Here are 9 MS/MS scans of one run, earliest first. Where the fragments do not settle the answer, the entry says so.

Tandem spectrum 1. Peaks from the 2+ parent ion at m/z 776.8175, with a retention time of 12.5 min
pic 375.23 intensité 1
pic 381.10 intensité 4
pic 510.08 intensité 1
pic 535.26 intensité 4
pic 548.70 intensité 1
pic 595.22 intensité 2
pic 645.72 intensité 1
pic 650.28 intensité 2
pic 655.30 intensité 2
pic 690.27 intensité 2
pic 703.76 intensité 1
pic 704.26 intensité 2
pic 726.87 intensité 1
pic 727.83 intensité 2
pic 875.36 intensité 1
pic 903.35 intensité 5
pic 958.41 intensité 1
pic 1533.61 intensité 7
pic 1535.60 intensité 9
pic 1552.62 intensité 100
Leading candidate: none found

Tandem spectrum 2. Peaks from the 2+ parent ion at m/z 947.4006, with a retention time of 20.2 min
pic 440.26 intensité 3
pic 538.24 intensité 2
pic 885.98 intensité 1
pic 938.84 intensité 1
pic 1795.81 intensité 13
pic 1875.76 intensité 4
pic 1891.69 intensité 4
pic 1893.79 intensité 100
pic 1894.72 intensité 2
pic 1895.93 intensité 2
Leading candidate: SRLT(+79.97)PVS(+79.97)PESSSTEEK
Match probability: 15%
Other candidates: S(+79.97)RLTPVS(+79.97)PESSSTEEK - 10%; SRLT(+79.97)PVSPESSS(+79.97)TEEK - 5%; SRLT(+79.97)PVSPES(+79.97)SSTEEK - 5%
Too few site-determining ions to place the modification firmly.
Peak labels, taking the likeliest candidate: {"1893.79": "parent+", "440.26": "b4-H3PO4+", "538.24": "b4+"}

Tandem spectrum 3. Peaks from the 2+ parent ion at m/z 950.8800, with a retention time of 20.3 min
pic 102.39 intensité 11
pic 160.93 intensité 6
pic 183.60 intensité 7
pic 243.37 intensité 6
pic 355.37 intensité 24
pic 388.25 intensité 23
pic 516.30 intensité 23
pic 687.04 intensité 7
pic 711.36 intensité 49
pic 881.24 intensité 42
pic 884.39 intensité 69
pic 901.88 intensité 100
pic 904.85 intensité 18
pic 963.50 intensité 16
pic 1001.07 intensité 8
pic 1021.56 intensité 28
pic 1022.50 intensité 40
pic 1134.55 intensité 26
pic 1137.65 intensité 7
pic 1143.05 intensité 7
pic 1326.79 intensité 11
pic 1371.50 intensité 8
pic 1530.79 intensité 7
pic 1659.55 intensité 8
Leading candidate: unassigned

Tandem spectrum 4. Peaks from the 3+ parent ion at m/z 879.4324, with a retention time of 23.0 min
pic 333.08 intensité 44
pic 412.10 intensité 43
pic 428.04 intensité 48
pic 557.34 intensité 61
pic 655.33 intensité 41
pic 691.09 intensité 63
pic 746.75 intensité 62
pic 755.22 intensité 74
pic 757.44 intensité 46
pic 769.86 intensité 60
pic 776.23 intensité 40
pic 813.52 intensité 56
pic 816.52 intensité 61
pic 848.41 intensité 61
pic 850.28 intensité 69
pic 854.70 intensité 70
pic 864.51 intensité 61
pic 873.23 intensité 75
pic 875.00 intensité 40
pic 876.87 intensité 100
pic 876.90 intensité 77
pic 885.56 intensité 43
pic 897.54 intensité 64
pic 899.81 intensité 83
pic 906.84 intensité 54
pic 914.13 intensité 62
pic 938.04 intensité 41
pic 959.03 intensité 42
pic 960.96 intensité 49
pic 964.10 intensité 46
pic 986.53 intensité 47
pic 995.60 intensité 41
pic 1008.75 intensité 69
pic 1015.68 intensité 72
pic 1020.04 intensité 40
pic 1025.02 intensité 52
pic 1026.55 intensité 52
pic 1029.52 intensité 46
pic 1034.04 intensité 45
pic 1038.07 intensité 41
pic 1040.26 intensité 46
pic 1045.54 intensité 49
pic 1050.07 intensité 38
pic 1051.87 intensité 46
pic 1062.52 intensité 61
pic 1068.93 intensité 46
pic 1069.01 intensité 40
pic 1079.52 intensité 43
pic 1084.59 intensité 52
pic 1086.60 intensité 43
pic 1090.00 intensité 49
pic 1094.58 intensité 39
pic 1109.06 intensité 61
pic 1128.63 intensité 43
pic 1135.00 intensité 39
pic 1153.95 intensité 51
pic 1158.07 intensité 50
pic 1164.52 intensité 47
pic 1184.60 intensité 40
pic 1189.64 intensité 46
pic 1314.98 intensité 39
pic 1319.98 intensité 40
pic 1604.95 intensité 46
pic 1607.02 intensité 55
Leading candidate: no reliable match

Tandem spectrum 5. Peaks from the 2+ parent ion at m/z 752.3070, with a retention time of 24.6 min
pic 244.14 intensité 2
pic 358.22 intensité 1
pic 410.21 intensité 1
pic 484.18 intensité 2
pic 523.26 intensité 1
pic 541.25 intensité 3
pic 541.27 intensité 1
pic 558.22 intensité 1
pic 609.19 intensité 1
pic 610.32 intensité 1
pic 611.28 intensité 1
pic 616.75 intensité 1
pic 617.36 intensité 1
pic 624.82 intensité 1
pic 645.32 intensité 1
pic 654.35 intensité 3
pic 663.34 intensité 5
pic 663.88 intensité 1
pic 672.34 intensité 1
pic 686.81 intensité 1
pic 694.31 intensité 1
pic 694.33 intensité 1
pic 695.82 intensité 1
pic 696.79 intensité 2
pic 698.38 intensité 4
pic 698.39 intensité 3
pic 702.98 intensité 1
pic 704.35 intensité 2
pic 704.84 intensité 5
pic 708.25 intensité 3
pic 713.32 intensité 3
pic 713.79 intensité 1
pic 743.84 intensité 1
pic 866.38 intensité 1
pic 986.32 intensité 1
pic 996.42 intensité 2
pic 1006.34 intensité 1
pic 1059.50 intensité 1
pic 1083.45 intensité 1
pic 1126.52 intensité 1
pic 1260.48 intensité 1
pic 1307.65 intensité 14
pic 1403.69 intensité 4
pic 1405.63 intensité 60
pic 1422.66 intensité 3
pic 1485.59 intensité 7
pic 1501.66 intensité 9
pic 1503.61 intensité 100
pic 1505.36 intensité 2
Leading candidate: unassigned

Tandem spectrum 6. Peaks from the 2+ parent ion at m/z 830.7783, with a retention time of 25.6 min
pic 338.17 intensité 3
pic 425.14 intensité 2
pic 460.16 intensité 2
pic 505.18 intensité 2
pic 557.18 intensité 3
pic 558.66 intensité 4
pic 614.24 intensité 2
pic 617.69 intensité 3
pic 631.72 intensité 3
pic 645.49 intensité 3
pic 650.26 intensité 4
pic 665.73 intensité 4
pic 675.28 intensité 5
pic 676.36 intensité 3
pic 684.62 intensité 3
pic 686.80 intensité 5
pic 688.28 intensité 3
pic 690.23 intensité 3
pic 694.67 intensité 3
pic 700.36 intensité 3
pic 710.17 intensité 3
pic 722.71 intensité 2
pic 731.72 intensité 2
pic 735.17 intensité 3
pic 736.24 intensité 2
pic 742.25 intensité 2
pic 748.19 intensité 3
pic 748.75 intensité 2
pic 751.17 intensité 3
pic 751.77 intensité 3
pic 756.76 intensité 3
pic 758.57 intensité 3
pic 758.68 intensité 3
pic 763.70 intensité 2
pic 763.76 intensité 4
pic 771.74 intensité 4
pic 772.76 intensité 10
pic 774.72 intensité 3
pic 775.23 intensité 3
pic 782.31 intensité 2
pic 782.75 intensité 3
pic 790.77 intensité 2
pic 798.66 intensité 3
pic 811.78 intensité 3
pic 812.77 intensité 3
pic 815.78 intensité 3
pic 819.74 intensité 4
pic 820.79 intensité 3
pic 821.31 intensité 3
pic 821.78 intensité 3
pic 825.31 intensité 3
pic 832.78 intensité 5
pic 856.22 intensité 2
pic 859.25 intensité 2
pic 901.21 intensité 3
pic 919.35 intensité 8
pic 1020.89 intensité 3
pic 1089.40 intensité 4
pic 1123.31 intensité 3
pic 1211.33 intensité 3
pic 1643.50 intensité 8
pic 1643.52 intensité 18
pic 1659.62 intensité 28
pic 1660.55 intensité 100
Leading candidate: no confident match

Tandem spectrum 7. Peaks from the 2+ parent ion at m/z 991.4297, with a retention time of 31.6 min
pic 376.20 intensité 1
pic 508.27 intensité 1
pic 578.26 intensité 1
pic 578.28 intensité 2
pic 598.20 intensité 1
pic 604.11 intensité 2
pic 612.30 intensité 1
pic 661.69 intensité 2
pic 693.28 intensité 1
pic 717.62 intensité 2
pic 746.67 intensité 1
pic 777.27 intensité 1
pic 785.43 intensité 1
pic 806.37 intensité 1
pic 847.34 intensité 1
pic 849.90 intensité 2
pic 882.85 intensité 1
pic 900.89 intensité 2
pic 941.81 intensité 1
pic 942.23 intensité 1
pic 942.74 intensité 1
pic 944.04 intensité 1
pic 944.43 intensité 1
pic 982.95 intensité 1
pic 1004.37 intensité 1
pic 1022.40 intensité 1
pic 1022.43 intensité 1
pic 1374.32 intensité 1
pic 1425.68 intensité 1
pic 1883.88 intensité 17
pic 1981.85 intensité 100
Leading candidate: VASGS(+79.97)DLHLTDIDSDSNR
Match probability: 45%
Other candidates: VAS(+79.97)GSDLHLTDIDSDSNR - 45%
Too few site-determining ions to place the modification firmly.
Peak labels, taking the likeliest candidate: {"1981.85": "parent+", "806.37": "y7+", "1022.43": "y9+", "612.30": "b7-H3PO4+", "847.34": "b8+", "693.28": "y6+", "578.26": "y5+", "376.20": "y3+"}

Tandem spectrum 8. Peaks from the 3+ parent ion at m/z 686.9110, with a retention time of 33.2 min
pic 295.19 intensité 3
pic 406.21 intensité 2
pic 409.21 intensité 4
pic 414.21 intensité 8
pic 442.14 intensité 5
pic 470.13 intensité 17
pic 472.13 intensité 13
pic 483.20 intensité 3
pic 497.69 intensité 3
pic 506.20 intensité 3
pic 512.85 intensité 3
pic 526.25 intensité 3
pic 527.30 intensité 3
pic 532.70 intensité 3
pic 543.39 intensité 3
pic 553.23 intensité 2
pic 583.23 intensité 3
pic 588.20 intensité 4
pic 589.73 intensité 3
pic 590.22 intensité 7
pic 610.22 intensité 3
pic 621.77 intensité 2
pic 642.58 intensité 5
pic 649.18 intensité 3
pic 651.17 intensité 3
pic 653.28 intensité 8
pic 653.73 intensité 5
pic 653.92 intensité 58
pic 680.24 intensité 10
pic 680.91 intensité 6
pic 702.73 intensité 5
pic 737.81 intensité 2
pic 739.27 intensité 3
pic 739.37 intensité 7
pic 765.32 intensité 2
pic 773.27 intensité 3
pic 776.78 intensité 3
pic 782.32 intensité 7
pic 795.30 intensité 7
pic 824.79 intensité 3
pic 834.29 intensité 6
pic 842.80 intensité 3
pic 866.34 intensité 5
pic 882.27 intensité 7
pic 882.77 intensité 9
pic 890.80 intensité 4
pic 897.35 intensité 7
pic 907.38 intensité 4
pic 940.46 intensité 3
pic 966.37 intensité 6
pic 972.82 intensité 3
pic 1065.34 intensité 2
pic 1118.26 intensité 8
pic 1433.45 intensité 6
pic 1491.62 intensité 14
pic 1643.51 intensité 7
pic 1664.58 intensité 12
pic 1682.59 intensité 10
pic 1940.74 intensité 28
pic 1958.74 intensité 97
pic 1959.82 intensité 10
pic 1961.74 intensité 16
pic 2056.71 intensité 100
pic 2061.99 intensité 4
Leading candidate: not identified

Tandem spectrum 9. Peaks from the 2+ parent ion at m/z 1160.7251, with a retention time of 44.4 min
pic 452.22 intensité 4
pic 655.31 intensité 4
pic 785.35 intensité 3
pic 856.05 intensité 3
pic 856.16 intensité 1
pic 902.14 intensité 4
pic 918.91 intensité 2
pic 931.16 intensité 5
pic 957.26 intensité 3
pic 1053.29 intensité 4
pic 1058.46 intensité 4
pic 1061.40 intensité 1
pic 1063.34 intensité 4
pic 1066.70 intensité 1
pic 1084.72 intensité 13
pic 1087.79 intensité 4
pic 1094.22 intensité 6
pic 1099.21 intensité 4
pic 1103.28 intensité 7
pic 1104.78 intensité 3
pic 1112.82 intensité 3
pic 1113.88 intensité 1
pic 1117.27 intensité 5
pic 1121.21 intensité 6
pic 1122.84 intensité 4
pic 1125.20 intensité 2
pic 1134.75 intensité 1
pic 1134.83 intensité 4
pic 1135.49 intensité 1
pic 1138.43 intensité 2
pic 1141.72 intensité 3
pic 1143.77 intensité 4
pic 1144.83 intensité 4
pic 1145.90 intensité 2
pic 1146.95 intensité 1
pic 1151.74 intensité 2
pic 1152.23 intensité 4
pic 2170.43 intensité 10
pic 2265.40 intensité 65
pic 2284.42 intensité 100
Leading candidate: unidentified

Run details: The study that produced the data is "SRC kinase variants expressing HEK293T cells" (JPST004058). Source organism: Homo sapiens. Sample conditions: strain: HEK293T; material: cell lysate; extract: TiO2 phosphopeptide enrichment. Enzyme used for proteolysis: trypsin.